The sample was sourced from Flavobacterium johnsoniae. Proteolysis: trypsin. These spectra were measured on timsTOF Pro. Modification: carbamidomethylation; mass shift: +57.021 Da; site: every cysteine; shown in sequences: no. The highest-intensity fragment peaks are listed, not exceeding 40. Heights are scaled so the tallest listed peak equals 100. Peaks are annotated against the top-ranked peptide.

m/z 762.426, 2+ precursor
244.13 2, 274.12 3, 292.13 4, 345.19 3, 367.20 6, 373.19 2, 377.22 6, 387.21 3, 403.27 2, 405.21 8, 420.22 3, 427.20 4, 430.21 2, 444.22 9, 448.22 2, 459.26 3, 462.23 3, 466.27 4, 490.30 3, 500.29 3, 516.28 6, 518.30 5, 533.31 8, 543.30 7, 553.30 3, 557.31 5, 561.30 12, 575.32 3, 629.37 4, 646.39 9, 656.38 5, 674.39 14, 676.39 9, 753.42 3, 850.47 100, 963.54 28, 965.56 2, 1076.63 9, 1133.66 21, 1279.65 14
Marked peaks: y3 +GYK at 367.20, y4 +V at 466.27, y5 +S at 553.30, y7 +LS at 753.42, y7^2+ at 377.22, y8 +P at 850.47, y9 +I at 963.54, y10 +L at 1076.63, y11 +G at 1133.66, b3 +GVS at 244.13, b5 +FG at 448.22, b6 +L at 561.30, b7 +I at 674.39, b4-H2O at 373.19, b5-H2O at 430.21, b6-H2O at 543.30, b7-H2O at 656.38, a5 at 420.22, a6 at 533.31, a7 at 646.39, int(SFG-H2O) at 274.12, int(SFG) at 292.13, int(SFGL) at 405.21
Suggested sequence: GVSFGLIPLSSVGYK
Match probability: 99%
Lower-ranked matches: none found
Mods: none; Theoretical neutral mass: 1522.8395 Da; Bonds covered: 9 of 14; Source protein: Long-chain fatty acid transport protein (Fjoh_1412, A5FK27); Protein positions: 112-126; Peptide ends: one end was not made by the enzyme; Order not shown by the fragments: G1-S3, L9-S10, G13-K15